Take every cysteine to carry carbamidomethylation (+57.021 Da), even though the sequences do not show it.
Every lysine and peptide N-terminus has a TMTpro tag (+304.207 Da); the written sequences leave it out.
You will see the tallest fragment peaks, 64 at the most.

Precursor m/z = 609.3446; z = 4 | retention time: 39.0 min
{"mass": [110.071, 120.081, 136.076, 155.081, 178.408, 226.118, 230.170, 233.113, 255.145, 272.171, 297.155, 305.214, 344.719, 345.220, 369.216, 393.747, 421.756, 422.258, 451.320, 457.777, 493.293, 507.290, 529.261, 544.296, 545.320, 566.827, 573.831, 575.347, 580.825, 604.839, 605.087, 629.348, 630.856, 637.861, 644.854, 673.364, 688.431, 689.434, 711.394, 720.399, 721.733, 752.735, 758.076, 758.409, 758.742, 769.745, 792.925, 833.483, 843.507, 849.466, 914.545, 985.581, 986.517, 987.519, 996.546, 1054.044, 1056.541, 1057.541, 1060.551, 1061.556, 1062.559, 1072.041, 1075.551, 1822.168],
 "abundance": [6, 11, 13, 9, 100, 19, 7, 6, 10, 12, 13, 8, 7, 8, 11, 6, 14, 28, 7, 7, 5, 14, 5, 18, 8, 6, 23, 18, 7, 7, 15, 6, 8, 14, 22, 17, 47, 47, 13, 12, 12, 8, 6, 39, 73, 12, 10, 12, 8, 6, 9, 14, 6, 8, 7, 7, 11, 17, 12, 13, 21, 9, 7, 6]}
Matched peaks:
ion	m/z
y2	272.171
y7^2	545.320
y8^2	573.831
y9^2	637.861
y10^2	711.394
y11^2	792.925
y12^2	849.466
y14^2	987.519
b3^2	369.216
b5^2	507.290
b6^2	580.825
b7^2	644.854
b8^2	673.364
b13^3	721.733
y2-17	255.145
y9-17^2	629.348
b3-17	720.399
b4-17	833.483
b5-17	996.546
p-18^4	604.839
p-17^4	605.087
imm. F	120.081
imm. Y	136.076
whole tag	305.214
Suggested sequence: RFELYFQGPSSNKPR - 0.99
Modified residues: only the fixed ones
Molecular formula: C99[13C]14H174N26[15N]4O29
Theoretical neutral mass: 2433.3414 Da
Precursor error: +3.2 ppm
Matched intensity: 29%
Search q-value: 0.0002
Measured neutral mass: 2433.349 Da

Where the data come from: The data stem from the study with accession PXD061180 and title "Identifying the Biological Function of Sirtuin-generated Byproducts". Organism: Homo sapiens. Sample conditions: strain: HCT116; material: cell lysate; extract: soluble fraction after 48-58 °C heat gradient; multiplexed treatments: water control, O-acetyl-ADP-ribose, ADP-ribose, nicotinamide, NAD, AMP (1 mM each). The enzyme used for digestion was trypsin. Acquired on Orbitrap Fusion Lumos with HCD.